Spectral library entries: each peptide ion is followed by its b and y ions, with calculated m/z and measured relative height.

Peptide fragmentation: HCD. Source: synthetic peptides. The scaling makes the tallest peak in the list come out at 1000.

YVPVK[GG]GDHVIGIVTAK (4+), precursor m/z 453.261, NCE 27
  800.5240 : 60 "y8"
  725.9225 : 80 "y13(2+)"
  701.4556 : 360 "y7"
  676.3882 : 180 "y12(2+)"
  640.3433 : 10 "b11(2+)"
  588.3715 : 280 "y6"
  555.3193 : 80 "y11(2+)"
  531.3501 : 20 "y5"
  516.6350 : 1000 "y14(3+)"
  469.2951 : 30 "y9(2+)"
  451.2613 : 20 "y12(3+)"
  418.2660 : 110 "y4"
  319.1976 : 150 "y3"
  263.1390 : 220 "b2"
  218.1499 : 60 "y2"
  209.6366 : 30 "y4(2+)"
  147.1128 : 80 "y1"

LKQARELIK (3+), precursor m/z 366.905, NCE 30
  857.5203 : 180 "y7"
  839.5098 : 320 "b7"
  729.4617 : 170 "y6"
  726.4257 : 190 "b6"
  658.4246 : 20 "y5"
  493.3113 : 1000 "y8(2+)"
  476.8005 : 30 "b8(2+)"
  429.2638 : 560 "y7(2+)"
  420.2585 : 380 "b7(2+)"
  373.2809 : 30 "y3"
  370.2449 : 40 "b3"
  365.2345 : 70 "y6(2+)"
  363.7165 : 170 "b6(2+)"
  260.1969 : 110 "y2"
  242.1863 : 80 "b2"
  147.1128 : 640 "y1"

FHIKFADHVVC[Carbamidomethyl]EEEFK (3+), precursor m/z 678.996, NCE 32
  1176.5354 : 30 "y9"
  1095.5735 : 20 "b9"
  1039.4764 : 140 "y8"
  996.5050 : 70 "b8"
  944.9380 : 40 "b15(2+)"
  940.4081 : 440 "y7"
  875.9271 : 170 "y14(2+)"
  871.4037 : 50 "b14(2+)"
  859.4461 : 50 "b7"
  841.3397 : 230 "y6"
  819.3851 : 180 "y13(2+)"
  806.8824 : 70 "b13(2+)"
  755.3376 : 120 "y12(2+)"
  742.3612 : 40 "b12(2+)"
  681.3090 : 90 "y5"
  597.8246 : 70 "b10(2+)"
  588.7713 : 60 "y9(2+)"
  552.2664 : 100 "y4"
  548.2903 : 200 "b9(2+)"
  526.3137 : 30 "b4"
  498.7561 : 230 "b8(2+)"
  423.2238 : 50 "y3"
  398.2187 : 280 "b3"
  294.1812 : 260 "y2"
  285.1346 : 1000 "b2"
  212.1155 : 80 "y3(2+)"
  147.1128 : 320 "y1"

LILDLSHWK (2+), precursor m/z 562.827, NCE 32
  1011.5622 : 80 "y8"
  898.4781 : 1000 "y7"
  785.3940 : 350 "y6"
  670.3671 : 210 "y5"
  557.2831 : 110 "y4"
  506.2847 : 60 "y8(2+)"
  470.2510 : 90 "y3"
  455.2864 : 40 "b4"
  449.7427 : 140 "y7(2+)"
  393.2007 : 20 "y6(2+)"
  340.2595 : 20 "b3"
  335.6872 : 10 "y5(2+)"
  333.1921 : 100 "y2"
  227.1754 : 440 "b2"
  147.1128 : 30 "y1"

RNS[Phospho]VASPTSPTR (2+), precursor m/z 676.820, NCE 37
  915.4894 : 1000 "y9"
  816.4210 : 990 "y8"
  745.3839 : 510 "y7"
  658.3519 : 820 "y6"
  608.2552 : 190 "b5"
  460.2514 : 150 "y4"
  373.2194 : 320 "y3"
  329.6796 : 60 "y6(2+)"
  271.1513 : 560 "b2"
  175.1190 : 950 "y1"

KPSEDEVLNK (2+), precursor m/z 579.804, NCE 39
  1030.5051 : 471 "y9"
  1012.4946 : 98 "b9"
  933.4524 : 451 "y8"
  898.4517 : 216 "b8"
  846.4203 : 118 "y7"
  785.3676 : 745 "b7"
  717.3777 : 137 "y6"
  686.2991 : 510 "b6"
  602.3508 : 118 "y5"
  557.2566 : 196 "b5"
  515.7562 : 196 "y9(2+)"
  473.3082 : 196 "y4"
  374.2398 : 451 "y3"
  261.1557 : 1000 "y2"
  226.1550 : 353 "b2"
  147.1128 : 549 "y1"

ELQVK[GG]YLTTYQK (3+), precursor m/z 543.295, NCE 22
  988.5462 : 10 "b7"
  916.4775 : 160 "y7"
  875.4622 : 60 "b6"
  753.4141 : 250 "y6"
  749.9169 : 20 "y11(2+)"
  712.3988 : 30 "b5"
  693.3748 : 120 "y10(2+)"
  677.3561 : 10 "b10(2+)"
  640.3301 : 1000 "y5"
  629.3455 : 190 "y9(2+)"
  579.8113 : 260 "y8(2+)"
  545.3006 : 10 "b8(2+)"
  539.2824 : 280 "y4"
  494.7767 : 40 "b7(2+)"
  470.2609 : 70 "b4"
  458.7424 : 60 "y7(2+)"
  438.2347 : 120 "y3"
  377.2107 : 70 "y6(2+)"
  371.1925 : 90 "b3"
  356.7030 : 40 "b5(2+)"
  320.6687 : 80 "y5(2+)"
  275.1714 : 30 "y2"
  270.1448 : 20 "y4(2+)"
  243.1339 : 80 "b2"
  147.1128 : 40 "y1"

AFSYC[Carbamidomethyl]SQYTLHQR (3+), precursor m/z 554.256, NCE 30
  1192.5527 : 160 "y9"
  1032.5221 : 420 "y8"
  945.4901 : 190 "y7"
  817.4315 : 500 "y6"
  795.3619 : 70 "y12(2+)"
  721.8277 : 1000 "y11(2+)"
  678.3117 : 380 "y10(2+)"
  654.3682 : 460 "y5"
  596.7800 : 860 "y9(2+)"
  553.3205 : 260 "y4"
  516.7647 : 220 "y8(2+)"
  473.2487 : 30 "y7(2+)"
  440.2365 : 380 "y3"
  409.2194 : 50 "y6(2+)"
  327.6877 : 20 "y5(2+)"
  306.1448 : 110 "b3"
  303.1775 : 240 "y2"
  277.1639 : 10 "y4(2+)"
  220.6219 : 30 "y3(2+)"
  219.1128 : 390 "b2"
  175.1190 : 110 "y1"

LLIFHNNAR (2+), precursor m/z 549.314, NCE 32
  984.5374 : 60 "y8"
  871.4533 : 630 "y7"
  758.3693 : 1000 "y6"
  624.3868 : 20 "b5"
  611.3008 : 700 "y5"
  492.7723 : 260 "y8(2+)"
  487.3279 : 10 "b4"
  474.2419 : 370 "y4"
  436.2303 : 470 "y7(2+)"
  379.6883 : 470 "y6(2+)"
  360.1990 : 50 "y3"
  340.2595 : 130 "b3"
  306.1541 : 440 "y5(2+)"
  246.1561 : 20 "y2"
  227.1754 : 760 "b2"
  175.1190 : 80 "y1"

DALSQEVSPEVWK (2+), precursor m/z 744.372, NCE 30
  1301.6736 : 20 "y11"
  1188.5895 : 500 "y10"
  1155.5529 : 10 "b11"
  1101.5575 : 250 "y9"
  1056.4844 : 10 "b10"
  973.4989 : 630 "y8"
  844.4564 : 670 "y7"
  830.3890 : 40 "b8"
  745.3879 : 1000 "y6"
  743.3570 : 70 "b7"
  658.3559 : 740 "y5"
  651.3405 : 20 "y11(2+)"
  644.2886 : 210 "b6"
  594.7984 : 30 "y10(2+)"
  561.3031 : 40 "y4"
  551.2824 : 50 "y9(2+)"
  515.2460 : 70 "b5"
  432.2605 : 190 "y3"
  387.1874 : 290 "b4"
  373.1976 : 20 "y6(2+)"
  333.1921 : 670 "y2"
  300.1554 : 660 "b3"
  187.0713 : 680 "b2"
  147.1128 : 250 "y1"

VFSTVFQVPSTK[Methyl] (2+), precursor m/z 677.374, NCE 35
  1107.6045 : 180 "y10"
  1020.5724 : 80 "y9"
  919.5247 : 130 "y8"
  820.4564 : 560 "y7"
  673.3879 : 140 "y6"
  545.3293 : 200 "y5"
  446.2609 : 1000 "y4"
  435.2238 : 50 "b4"
  349.2082 : 20 "y3"
  334.1761 : 30 "b3"
  262.1761 : 30 "y2"
  247.1441 : 260 "b2"
  161.1284 : 30 "y1"

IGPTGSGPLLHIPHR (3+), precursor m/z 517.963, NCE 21
  719.8993 : 1000 "y14(2+)"
  691.3886 : 435 "y13(2+)"
  659.3736 : 43 "y5"
  642.8622 : 304 "y12(2+)"
  592.3384 : 609 "y11(2+)"
  572.3297 : 87 "b12(2+)"
  563.8276 : 174 "y10(2+)"
  522.3147 : 43 "y4"
  520.3116 : 130 "y9(2+)"
  515.7877 : 87 "b11(2+)"
  409.2306 : 261 "y3"
  369.2133 : 43 "b4"
  330.1904 : 43 "y5(2+)"
  171.1128 : 174 "b2"